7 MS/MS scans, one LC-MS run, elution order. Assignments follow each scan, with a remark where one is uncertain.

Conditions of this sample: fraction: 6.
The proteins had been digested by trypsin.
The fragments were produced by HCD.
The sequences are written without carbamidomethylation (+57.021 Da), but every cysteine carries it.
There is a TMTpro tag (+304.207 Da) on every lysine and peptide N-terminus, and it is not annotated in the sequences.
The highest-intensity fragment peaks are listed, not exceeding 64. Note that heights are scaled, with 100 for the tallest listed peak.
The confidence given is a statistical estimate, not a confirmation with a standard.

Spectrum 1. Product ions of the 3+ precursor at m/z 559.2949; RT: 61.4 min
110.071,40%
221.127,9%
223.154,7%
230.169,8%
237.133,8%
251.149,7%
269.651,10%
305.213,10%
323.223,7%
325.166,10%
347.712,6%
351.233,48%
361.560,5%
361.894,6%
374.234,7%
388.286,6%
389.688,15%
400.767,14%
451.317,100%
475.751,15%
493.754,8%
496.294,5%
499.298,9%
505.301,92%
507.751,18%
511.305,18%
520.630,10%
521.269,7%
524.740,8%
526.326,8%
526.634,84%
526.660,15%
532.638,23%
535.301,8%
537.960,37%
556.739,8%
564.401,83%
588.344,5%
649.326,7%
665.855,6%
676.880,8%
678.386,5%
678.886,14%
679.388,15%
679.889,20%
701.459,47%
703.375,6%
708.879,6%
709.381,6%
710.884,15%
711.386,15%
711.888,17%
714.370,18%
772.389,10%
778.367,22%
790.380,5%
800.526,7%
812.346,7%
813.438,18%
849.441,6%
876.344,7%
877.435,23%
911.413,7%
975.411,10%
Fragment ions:
* 451.317 = y1 +K
* 564.401 = y2 +I
* 701.459 = y3 +H
* 351.233 = y3²⁺
* 800.526 = y4 +V
* 400.767 = y4²⁺
* 876.344 = b4
* 975.411 = b5 +V
* 556.739 = b6²⁺ +H
* 521.269 = b2-H3PO4
* 649.326 = b3-H3PO4
* 778.367 = b4-H3PO4
* 812.346 = b4-CH4SO
* 877.435 = b5-H3PO4
* 911.413 = b5-CH4SO
* 507.751 = b6-H3PO4²⁺
* 526.634 = p-H3PO4³⁺
* 537.960 = p-CH4SO³⁺
* 223.154 = internal HI-CO
* 237.133 = internal VH
* 251.149 = internal HI
* 110.071 = imm. H
* 305.213 = intact tag
Leading candidate: S[Phospho]M[Oxidation]QEVHIK (prob. 0.99)

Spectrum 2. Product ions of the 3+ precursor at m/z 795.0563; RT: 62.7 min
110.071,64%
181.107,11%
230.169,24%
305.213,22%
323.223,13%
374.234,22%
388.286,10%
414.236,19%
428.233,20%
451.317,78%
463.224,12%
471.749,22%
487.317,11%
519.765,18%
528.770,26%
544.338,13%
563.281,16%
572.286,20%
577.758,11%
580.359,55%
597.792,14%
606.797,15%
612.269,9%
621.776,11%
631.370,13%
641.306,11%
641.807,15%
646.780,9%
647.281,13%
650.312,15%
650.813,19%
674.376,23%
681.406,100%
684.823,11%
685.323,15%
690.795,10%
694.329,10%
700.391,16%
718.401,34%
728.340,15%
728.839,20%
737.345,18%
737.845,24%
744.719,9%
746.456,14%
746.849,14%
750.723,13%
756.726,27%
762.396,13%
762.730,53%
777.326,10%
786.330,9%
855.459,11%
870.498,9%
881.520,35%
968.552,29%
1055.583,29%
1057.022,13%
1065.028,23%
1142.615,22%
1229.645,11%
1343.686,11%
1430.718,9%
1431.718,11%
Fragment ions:
* 451.317 = y1 +K
* 580.359 = y2 +E
* 681.406 = y3 +T
* 881.520 = y5 +SL
* 968.552 = y6 +S
* 1055.583 = y7 +S
* 1142.615 = y8 +S
* 1229.645 = y9 +S
* 1343.686 = y10 +N
* 1430.718 = y11 +S
* 577.758 = b8²⁺
* 487.317 = b2-H3PO4
* 544.338 = b3-H3PO4
* 631.370 = b4-H3PO4
* 718.401 = b5-H3PO4
* 855.459 = b6-H3PO4
* 428.233 = b6-H3PO4²⁺
* 471.749 = b7-H3PO4²⁺
* 528.770 = b8-H3PO4²⁺
* 572.286 = b9-H3PO4²⁺
* 612.269 = b9-H2O²⁺
* 786.330 = b13-H2O²⁺
* 762.396 = p-H3PO4³⁺
* 110.071 = imm. H
* 305.213 = intact tag
* 1431.718 = y11 iso1
Leading candidate: S[Phospho]LGSSHSNSSSSSLTEK (prob. 0.99)

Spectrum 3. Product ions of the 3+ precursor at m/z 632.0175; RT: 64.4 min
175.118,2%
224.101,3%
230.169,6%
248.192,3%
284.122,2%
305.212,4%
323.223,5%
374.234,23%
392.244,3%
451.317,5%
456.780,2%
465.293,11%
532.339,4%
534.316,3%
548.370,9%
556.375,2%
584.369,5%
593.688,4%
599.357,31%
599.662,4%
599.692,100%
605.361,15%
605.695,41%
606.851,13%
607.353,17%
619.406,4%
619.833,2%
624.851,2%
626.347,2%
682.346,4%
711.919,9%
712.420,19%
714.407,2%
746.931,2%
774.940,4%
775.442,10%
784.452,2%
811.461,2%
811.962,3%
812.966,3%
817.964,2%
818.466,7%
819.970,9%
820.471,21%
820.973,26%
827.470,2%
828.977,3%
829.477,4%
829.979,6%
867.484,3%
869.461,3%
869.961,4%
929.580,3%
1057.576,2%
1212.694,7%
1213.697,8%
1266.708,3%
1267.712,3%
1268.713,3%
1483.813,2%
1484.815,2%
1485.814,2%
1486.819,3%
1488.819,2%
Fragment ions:
* 451.317 = y1 +K
* 548.370 = y2 +P
* 929.580 = y5 +PQR
* 465.293 = y5²⁺
* 1212.694 = y8 +PGE
* 606.851 = y8²⁺
* 711.919 = y10²⁺ +PL
* 682.346 = b3 +S[Phospho]PL
* 456.780 = y5-NH3²⁺
* 584.369 = b3-H3PO4
* 867.484 = b6-H3PO4
* 624.851 = b9-H3PO4²⁺
* 599.357 = p-H3PO4³⁺
* 284.122 = internal PGE
* 305.212 = intact tag
* 607.353 = y8²⁺ iso1
* 1213.697 = y8 iso1
Leading candidate: S[Phospho]PLPGEPQRPK (prob. 0.98)

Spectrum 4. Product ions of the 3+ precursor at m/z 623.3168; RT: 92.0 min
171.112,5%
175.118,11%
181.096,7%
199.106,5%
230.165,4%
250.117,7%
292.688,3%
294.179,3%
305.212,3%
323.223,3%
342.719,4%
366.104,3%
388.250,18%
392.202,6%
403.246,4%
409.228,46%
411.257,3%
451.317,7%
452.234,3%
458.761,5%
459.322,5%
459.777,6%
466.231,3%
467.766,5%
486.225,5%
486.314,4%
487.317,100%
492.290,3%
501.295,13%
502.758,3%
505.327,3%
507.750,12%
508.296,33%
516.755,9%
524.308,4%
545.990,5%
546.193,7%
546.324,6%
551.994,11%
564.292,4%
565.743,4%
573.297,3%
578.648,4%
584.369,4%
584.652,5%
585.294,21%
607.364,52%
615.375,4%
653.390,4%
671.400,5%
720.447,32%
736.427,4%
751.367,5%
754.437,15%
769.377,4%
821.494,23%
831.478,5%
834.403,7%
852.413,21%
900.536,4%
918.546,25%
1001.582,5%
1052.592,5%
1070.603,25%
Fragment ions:
* 175.118 = y1 +R
* 409.228 = y3 +PH
* 508.296 = y4 +V
* 607.364 = y5 +V
* 720.447 = y6 +L
* 821.494 = y7 +T
* 918.546 = y8 +P
* 459.777 = y8²⁺
* 486.225 = b1 +T[Phospho]
* 585.294 = b2 +V
* 769.377 = b4 +PS
* 392.202 = y3-NH3
* 900.536 = y8-H2O
* 1001.582 = y9-H3PO4
* 501.295 = y9-H3PO4²⁺
* 487.317 = b2-H3PO4
* 584.369 = b3-H3PO4
* 671.400 = b4-H3PO4
* 751.367 = b4-H2O
* 852.413 = b5-H3PO4
* 171.112 = internal PT-CO
* 181.096 = internal PT-H2O
* 199.106 = internal PT
* 366.104 = internal PST[Phospho]
* 411.257 = internal PTLV
* 305.212 = intact tag
Leading candidate: T[Phospho]VPST[Phospho]PTLVVPHR (prob. 0.99)

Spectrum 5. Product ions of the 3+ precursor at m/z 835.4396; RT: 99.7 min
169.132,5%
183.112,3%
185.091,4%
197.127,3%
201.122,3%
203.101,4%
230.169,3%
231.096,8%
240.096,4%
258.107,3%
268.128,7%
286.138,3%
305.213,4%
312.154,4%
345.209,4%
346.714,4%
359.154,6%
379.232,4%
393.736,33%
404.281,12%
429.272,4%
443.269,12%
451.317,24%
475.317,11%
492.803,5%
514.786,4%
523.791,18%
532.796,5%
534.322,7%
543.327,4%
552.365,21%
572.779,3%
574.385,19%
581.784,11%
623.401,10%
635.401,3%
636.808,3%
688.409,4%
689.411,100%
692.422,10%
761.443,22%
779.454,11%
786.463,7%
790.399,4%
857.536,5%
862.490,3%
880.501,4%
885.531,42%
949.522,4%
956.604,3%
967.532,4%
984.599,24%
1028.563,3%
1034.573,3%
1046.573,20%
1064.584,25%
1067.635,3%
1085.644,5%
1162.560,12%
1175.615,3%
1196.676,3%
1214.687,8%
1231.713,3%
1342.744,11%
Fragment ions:
* 451.317 = y1 +K
* 552.365 = y2 +T
* 623.401 = y3 +A
* 790.399 = y4 +S[Phospho]
* 1162.560 = y8
* 581.784 = y8²⁺
* 404.281 = b1 +V
* 475.317 = b2 +A
* 574.385 = b3 +V
* 689.411 = b4 +D
* 786.463 = b5 +P
* 885.531 = b6 +V
* 984.599 = b7 +V
* 1085.644 = b8 +T
* 1214.687 = b9 +E
* 1342.744 = b10 +Q
* 692.422 = y4-H3PO4
* 346.714 = y4-H3PO4²⁺
* 779.454 = y5-H3PO4
* 880.501 = y6-H3PO4
* 967.532 = y7-H3PO4
* 1064.584 = y8-H3PO4
* 532.796 = y8-H3PO4²⁺
* 572.779 = y8-H2O²⁺
* 636.808 = y9-H2O²⁺
* 1067.635 = b8-H2O
* 1196.676 = b9-H2O
* 857.536 = a6
* 956.604 = a7
* 169.132 = internal PV-CO
* 183.112 = internal VT-H2O
* 185.091 = internal PS
* 197.127 = internal PV
* 201.122 = internal VT
* 203.101 = internal TE-CO
* 231.096 = internal TE
* 240.096 = internal EQ-H2O
* 258.107 = internal EQ
* 286.138 = internal AVD
* 312.154 = internal VDP
* 359.154 = internal TEQ
* 305.213 = intact tag
Leading candidate: VAVDPVVTEQPSTSS[Phospho]ATK (prob. 0.98)

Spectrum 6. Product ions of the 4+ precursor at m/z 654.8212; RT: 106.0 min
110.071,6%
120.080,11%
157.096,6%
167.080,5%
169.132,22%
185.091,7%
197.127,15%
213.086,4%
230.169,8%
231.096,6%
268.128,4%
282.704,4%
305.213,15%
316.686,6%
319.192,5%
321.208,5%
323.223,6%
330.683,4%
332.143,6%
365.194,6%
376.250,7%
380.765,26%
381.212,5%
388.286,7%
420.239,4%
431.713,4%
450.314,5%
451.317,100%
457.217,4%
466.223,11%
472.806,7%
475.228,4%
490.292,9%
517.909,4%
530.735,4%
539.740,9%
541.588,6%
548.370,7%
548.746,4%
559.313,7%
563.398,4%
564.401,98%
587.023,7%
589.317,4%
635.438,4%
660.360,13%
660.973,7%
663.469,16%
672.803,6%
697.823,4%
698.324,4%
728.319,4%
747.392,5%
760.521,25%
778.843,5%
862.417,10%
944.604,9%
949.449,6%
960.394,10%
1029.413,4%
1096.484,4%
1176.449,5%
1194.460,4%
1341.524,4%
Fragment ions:
* 451.317 = y1 +K
* 564.401 = y2 +L
* 282.704 = y2²⁺
* 663.469 = y3 +V
* 760.521 = y4 +P
* 380.765 = y4²⁺
* 944.604 = y6 +PS
* 472.806 = y6²⁺
* 376.250 = b1 +A
* 490.292 = b2 +N
* 960.394 = b6
* 1194.460 = b8 +SM[Oxidation]
* 1341.524 = b9 +F
* 559.313 = b3-H3PO4
* 660.360 = b4-H3PO4
* 747.392 = b5-H3PO4
* 862.417 = b6-H3PO4
* 949.449 = b7-H3PO4
* 1029.413 = b7-H2O
* 1096.484 = b8-H3PO4
* 1176.449 = b8-H2O
* 157.096 = internal PS-CO
* 167.080 = internal PS-H2O
* 169.132 = internal PV-CO
* 185.091 = internal PS
* 197.127 = internal PV
* 213.086 = internal TE-H2O
* 231.096 = internal TE
* 332.143 = internal TET
* 381.212 = internal PSPV
* 120.080 = imm. F
* 305.213 = intact tag
Leading candidate: ANS[Phospho]TSDSM[Oxidation]FTETPSPVLK (prob. 0.90) or ANST[Phospho]SDSM[Oxidation]FTETPSPVLK (prob. 0.10)

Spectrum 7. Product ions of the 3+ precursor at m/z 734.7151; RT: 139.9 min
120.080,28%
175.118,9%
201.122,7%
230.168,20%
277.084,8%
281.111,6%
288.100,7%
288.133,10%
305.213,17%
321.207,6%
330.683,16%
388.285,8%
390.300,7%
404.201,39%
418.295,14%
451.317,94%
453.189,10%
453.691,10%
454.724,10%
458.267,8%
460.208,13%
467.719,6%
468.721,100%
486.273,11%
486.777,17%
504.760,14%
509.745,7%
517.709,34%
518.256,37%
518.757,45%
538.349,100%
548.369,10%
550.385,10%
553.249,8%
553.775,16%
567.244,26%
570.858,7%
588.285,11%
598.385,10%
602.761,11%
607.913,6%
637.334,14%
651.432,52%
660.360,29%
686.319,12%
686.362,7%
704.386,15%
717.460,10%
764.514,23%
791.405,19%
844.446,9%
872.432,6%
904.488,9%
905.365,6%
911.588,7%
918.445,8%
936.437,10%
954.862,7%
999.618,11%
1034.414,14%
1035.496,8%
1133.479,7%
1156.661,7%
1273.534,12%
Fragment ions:
* 451.317 = y1 +K
* 538.349 = y2 +S
* 651.432 = y3 +L
* 764.514 = y4 +L
* 911.588 = y5 +F
* 905.365 = b5
* 1034.414 = b6 +E
* 1133.479 = b7 +V
* 660.360 = b4-H3PO4
* 936.437 = b6-H3PO4
* 1035.496 = b7-H3PO4
* 1273.534 = b9-H2O
* 120.080 = imm. F
* 305.213 = intact tag
Leading candidate: S[Phospho]ASQM[Oxidation]EVASFLLSK (prob. 0.55) or SAS[Phospho]QM[Oxidation]EVASFLLSK (prob. 0.45)